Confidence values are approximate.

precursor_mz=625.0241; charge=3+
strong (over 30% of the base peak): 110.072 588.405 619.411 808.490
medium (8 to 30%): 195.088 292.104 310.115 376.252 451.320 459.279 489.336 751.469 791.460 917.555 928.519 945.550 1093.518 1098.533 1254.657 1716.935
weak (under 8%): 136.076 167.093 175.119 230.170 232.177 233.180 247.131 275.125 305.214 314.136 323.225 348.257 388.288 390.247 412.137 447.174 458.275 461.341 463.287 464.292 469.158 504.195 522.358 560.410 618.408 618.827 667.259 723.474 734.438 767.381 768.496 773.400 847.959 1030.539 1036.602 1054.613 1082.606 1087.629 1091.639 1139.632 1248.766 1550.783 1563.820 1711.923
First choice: (+304.21)-ALVYGHHGDPAK(+304.21)
Reliability: 99%
Formula: C73[13C]14H135N19[15N]4O22
Theoretical neutral mass: 1872.0503 Da
Taxon: Homo sapiens
Measured neutral mass: 1872.050 Da
Ion assignments:
- y1, 451.32
- y2, 522.36
- y3, 619.41
- y4, 734.44
- y5, 791.46
- y6, 928.52
- b1, 376.25
- b2, 489.34
- b3, 588.41
- b4, 751.47
- b5, 808.49
- b6, 945.55
- b7, 1082.61
- b8, 1139.63
- b9, 1254.66
- b9-H2O^2+, 618.83
- a1, 348.26
- a2, 461.34
- a3, 560.41
- a4, 723.47
- a6, 917.56
- a7, 1054.61
- internal GH-CO, 167.09
- internal GH, 195.09
- internal HH-CO, 247.13
- internal HH, 275.13
- internal HGD, 310.12
- internal HHGD, 447.17
- immonium H, 110.07
- immonium Y, 136.08
- tag ion, 305.21

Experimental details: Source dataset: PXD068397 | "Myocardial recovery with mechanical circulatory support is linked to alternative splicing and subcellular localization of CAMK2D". Origin (species): Homo sapiens. The proteins underwent trypsin digestion. Instrument: Q Exactive HF-X. Processing: isotope clusters collapsed and converted to charge 1; other peaks left as measured.